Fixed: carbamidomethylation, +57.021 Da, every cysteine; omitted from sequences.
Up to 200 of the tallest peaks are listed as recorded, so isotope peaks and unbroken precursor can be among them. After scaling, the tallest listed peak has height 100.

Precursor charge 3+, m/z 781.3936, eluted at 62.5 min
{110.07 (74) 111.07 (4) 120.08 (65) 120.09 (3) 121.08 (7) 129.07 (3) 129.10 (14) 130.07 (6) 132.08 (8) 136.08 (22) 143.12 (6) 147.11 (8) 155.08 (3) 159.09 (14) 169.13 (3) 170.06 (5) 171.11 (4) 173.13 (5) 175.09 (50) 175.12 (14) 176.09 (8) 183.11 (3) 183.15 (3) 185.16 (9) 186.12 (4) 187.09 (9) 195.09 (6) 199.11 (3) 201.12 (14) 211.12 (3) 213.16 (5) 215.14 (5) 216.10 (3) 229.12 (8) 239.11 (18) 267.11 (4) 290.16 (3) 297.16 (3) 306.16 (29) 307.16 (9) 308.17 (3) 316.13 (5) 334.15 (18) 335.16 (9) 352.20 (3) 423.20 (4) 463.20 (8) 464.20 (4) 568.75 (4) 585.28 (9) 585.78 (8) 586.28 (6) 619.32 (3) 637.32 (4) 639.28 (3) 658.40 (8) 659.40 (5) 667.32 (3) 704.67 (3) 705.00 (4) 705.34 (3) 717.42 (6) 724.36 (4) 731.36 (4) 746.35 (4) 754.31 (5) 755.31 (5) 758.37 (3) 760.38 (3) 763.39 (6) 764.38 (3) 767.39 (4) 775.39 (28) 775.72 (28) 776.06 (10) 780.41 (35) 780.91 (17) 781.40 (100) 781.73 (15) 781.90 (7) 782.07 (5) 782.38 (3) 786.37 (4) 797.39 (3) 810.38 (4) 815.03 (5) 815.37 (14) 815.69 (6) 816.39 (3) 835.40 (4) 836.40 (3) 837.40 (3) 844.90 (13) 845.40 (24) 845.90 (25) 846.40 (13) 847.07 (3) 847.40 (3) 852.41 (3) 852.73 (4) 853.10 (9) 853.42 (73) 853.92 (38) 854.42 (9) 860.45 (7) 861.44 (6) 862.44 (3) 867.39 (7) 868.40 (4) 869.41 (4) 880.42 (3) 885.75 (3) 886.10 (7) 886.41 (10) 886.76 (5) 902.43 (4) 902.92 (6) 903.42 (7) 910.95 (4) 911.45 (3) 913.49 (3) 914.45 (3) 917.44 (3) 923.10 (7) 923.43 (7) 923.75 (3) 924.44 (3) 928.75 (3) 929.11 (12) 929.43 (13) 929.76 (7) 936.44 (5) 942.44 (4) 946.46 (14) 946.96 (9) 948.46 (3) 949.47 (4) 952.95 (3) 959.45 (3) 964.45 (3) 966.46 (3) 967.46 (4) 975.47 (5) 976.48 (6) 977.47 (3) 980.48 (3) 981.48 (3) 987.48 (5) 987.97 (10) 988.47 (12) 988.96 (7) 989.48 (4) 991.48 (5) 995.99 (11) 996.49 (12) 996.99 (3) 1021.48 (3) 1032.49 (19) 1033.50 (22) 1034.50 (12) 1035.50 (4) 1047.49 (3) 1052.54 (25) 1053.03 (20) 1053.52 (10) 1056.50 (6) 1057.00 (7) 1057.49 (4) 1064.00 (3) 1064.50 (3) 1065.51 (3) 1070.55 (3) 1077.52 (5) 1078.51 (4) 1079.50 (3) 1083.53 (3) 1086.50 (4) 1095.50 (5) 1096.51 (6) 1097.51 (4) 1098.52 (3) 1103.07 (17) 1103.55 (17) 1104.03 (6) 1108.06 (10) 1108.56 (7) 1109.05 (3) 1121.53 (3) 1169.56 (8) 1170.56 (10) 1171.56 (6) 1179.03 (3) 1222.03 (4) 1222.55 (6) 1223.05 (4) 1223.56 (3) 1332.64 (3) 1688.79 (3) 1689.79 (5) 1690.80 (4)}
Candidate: HTLVADPYEEAWNQMLLRR (probable, 90%)
PTMs: none; Precursor error: -2.0 ppm; Intensity explained: 34%; Bonds covered: 7 of 18; Measured neutral mass: 2341.159 Da; Order not shown by the fragments: P7-R18
Fragment ions: 175.12 y1 | 853.42 y13^2+ | 910.95 y14^2+ | 946.46 y15^2+ | 995.99 y16^2+ | 1052.54 y17^2+ | 1103.07 y18^2+ | 239.11 b2 | 352.20 b3 | 637.32 b6 | 913.49 y7-NH3 | 1688.79 y13-NH3 | 844.90 y13-NH3^2+ | 902.43 y14-NH3^2+ | 987.48 y16-NH3^2+ | 619.32 b6-H2O | 211.12 a2 | 775.39 p-H2O^3+ | 110.07 immonium H | 136.08 immonium Y | 159.09 immonium W | 111.07 immonium H 13C | 775.72 p-H2O^3+ 13C | 776.06 p-H2O^3+ 13C2 | 845.40 y13-NH3^2+ 13C | 845.90 y13-NH3^2+ 13C2 | 846.40 y13-NH3^2+ 13C3 | 853.92 y13^2+ 13C | 854.42 y13^2+ 13C2 | 911.45 y14^2+ 13C | 946.96 y15^2+ 13C | 987.97 y16-NH3^2+ 13C | 988.47 y16-NH3^2+ 13C2 | 988.96 y16-NH3^2+ 13C3 | 996.49 y16^2+ 13C | 996.99 y16^2+ 13C2 | 1053.03 y17^2+ 13C | 1689.79 y13-NH3 13C | 1690.80 y13-NH3 13C2
Probably mixed in: FWEVISDEHGIDPTGTYHGDSDLQLER/4 at m/z 779.86, with 334.15 b2 | 463.20 b3 | 860.45 y7 | 975.47 y8 | 1032.49 y9

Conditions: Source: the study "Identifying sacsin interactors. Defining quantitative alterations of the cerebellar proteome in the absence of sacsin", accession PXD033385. Species in the dataset: Homo sapiens and Mus musculus. The sample: strain: C57BL/6; material: cerebellum; genotype: Sacs knockout; extract: whole tissue lysate (8 M urea); method: Orbitrap Exploris 480. The sample was digested using trypsin. The method of fragmentation was HCD.